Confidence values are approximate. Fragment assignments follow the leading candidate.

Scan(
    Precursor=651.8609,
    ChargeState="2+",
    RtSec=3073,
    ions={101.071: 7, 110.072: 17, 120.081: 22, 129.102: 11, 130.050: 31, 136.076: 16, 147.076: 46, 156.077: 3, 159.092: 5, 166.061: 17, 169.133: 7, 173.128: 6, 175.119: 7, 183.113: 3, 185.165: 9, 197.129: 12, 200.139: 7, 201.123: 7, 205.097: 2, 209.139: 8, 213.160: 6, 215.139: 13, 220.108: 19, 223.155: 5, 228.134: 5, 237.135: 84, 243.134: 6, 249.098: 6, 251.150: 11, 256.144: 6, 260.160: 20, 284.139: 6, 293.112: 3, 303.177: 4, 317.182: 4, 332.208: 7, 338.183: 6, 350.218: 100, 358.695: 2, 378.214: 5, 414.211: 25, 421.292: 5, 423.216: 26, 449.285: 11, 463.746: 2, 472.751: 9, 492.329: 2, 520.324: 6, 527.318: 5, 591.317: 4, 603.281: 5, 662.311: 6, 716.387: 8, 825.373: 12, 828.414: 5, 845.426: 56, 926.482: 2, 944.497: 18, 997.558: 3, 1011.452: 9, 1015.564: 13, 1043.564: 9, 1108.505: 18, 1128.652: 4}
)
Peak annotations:
147.076 → y1 +Q
260.160 → y2 +I
845.426 → b7
944.497 → b8 +V
472.751 → b8(2+)
1043.564 → b9 +V
130.050 → y1-NH3
243.134 → y2-NH3
249.098 → b2-H2O
414.211 → b7-H2O(2+)
926.482 → b8-H2O
463.746 → b8-H2O(2+)
1015.564 → a9
101.071 → imm. Q
110.072 → imm. H
Suggested sequence: EHRPPIDVVIQ
Reliability: 98%
Modifications: none | Formula: C58H95N17O17 | Monoisotopic mass: 1301.7092 Da | Error: -1.5 ppm | Backbone bonds with an ion: 4 of 10 | From protein: Importin subunit alpha (SRP1, Q02821) | Protein's organism: Saccharomyces cerevisiae

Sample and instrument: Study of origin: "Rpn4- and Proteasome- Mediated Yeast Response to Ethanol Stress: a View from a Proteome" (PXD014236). Organism of origin: Saccharomyces cerevisiae. Proteolytic enzyme: trypsin. Spectrometer: Q Exactive HF.